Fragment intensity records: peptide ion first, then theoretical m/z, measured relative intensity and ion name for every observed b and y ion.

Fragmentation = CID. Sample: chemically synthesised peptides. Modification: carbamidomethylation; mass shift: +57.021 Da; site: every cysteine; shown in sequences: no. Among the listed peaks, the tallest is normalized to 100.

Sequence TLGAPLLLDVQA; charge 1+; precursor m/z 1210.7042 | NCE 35
440.250 2 b5
545.293 2 y5
553.334 11 b6
658.377 5 y6
666.419 19 b7
779.503 56 b8
868.514 62 y8
894.529 43 b9
939.551 7 y9
993.598 100 b10
996.572 21 y10
1121.656 62 b11

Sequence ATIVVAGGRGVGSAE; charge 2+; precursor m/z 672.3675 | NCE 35
219.098 7 y2
286.176 2 b3
306.130 4 y3
338.175 1 y7++
363.151 30 y4
385.245 8 b4
395.196 1 y9++
413.251 1 b9++
430.715 1 y10++
462.219 3 y5
480.249 1 y11++
484.313 11 b5
491.296 5 b11++
519.241 22 y6
529.783 2 y12++
555.350 19 b6
563.322 9 b13++
586.325 3 y13++
598.841 7 b14++
612.372 8 b7
675.342 1 y7
732.363 20 y8
789.385 57 y9
825.494 25 b9
860.422 37 y10
882.516 6 b10
959.490 18 y11
981.584 100 b11
1038.605 16 b12
1058.559 4 y12
1125.637 17 b13
1171.643 1 y13
1196.675 3 b14

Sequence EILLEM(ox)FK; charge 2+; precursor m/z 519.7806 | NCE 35
147.113 1 y1
243.134 18 b2
294.181 10 y2
342.175 1 y5++
356.218 10 b3
398.717 40 y6++
441.217 41 y3
455.259 3 y7++
469.302 7 b4
570.259 100 y4
598.345 2 b5
683.343 41 y5
745.380 1 b6
796.427 35 y6
892.448 2 b7
909.511 1 y7

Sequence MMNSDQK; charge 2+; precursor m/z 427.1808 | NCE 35
147.113 5 y1
239.119 1 y4++
263.088 24 b2
275.171 20 y2
296.140 1 y5++
361.661 4 y6++
377.131 9 b3
390.198 4 y3
464.163 2 b4
477.230 11 y4
579.190 27 b5
591.273 100 y5
707.249 5 b6
722.314 32 y6

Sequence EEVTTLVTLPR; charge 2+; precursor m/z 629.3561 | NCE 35
259.092 8 b2
272.172 66 y2
358.161 6 b3
385.256 60 y3
400.255 1 y7++
450.779 3 y8++
459.209 4 b4
486.303 99 y4
500.314 3 y9++
560.256 6 b5
585.372 100 y5
673.340 21 b6
698.456 34 y6
772.409 21 b7
799.504 25 y7
873.456 21 b8
900.551 33 y8
986.540 17 b9
999.620 16 y9
1083.593 1 b10
1128.662 1 y10